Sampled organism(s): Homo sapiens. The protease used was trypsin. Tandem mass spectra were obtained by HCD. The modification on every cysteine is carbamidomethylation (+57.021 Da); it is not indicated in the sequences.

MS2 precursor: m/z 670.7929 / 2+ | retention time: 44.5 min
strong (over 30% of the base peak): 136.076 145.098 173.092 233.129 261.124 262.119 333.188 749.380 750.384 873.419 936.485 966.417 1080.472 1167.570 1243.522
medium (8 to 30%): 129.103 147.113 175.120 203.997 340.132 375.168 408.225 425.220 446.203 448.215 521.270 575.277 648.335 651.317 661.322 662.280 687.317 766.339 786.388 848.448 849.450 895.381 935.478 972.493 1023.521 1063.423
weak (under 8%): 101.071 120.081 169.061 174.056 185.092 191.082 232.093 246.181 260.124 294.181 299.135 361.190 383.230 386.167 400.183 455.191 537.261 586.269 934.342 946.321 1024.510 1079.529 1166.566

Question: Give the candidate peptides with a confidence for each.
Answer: PYNAEDNENFK - confident, 99%

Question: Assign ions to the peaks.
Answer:
120.081  F immonium
129.103  y1-H2O
136.076  Y immonium
147.113  y1
233.129  a2
261.124  b2
294.181  y2
375.168  b3
408.225  y3
446.203  b4
537.261  y4
651.317  y5
662.280  p-NH3++
766.339  y6
895.381  y7
966.417  y8
1063.423  y9-NH3
1080.472  y9
1243.522  y10

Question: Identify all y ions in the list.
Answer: y1, y2, y3, y4, y5, y6, y7, y8, y9 and y10.

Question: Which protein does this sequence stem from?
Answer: CXXC motif containing zinc binding protein (CZIB, Q9NWV4), residues 85 to 95.